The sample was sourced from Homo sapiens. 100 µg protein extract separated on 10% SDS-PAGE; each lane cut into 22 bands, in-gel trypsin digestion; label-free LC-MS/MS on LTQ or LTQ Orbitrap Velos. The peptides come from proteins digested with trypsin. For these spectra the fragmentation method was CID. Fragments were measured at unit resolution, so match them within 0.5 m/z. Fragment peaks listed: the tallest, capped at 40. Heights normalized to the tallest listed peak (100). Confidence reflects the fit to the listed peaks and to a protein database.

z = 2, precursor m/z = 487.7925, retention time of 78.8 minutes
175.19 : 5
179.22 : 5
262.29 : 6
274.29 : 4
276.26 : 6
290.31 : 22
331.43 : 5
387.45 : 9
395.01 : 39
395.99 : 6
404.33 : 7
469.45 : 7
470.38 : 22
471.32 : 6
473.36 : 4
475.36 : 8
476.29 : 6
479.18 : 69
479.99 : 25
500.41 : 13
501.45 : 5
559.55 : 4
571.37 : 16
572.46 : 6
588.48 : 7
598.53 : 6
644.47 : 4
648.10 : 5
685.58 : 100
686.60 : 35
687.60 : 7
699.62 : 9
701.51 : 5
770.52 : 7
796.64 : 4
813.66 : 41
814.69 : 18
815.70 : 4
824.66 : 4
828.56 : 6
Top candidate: SVTVLSGRR (firm)
Mods: none | Precursor mass error: +3.7 ppm | Matched intensity: 34% | Bonds covered: 5 of 8 | Precursor neutral mass: 973.570 Da | Stretches of unproven order: S1-V2, T3-V4, S6-G7
Fragment annotation:
175.19 : 5 y1
179.22 : 5 none
262.29 : 6 none
274.29 : 4 none
276.26 : 6 none
290.31 : 22 none
331.43 : 5 y2
387.45 : 9 b4
395.01 : 39 y7²⁺
395.99 : 6 none
404.33 : 7 none
469.45 : 7 none
470.38 : 22 none
471.32 : 6 none
473.36 : 4 none
475.36 : 8 y4
476.29 : 6 none
479.18 : 69 prec-H2O²⁺
479.99 : 25 none
500.41 : 13 b5
501.45 : 5 b5+i
559.55 : 4 none
571.37 : 16 y5-NH3
572.46 : 6 y5-NH3+i
588.48 : 7 y5
598.53 : 6 none
644.47 : 4 b7
648.10 : 5 none
685.58 : 100 none
686.60 : 35 none
687.60 : 7 none
699.62 : 9 none
701.51 : 5 none
770.52 : 7 y7-H2O
796.64 : 4 none
813.66 : 41 none
814.69 : 18 none
815.70 : 4 none
824.66 : 4 none
828.56 : 6 none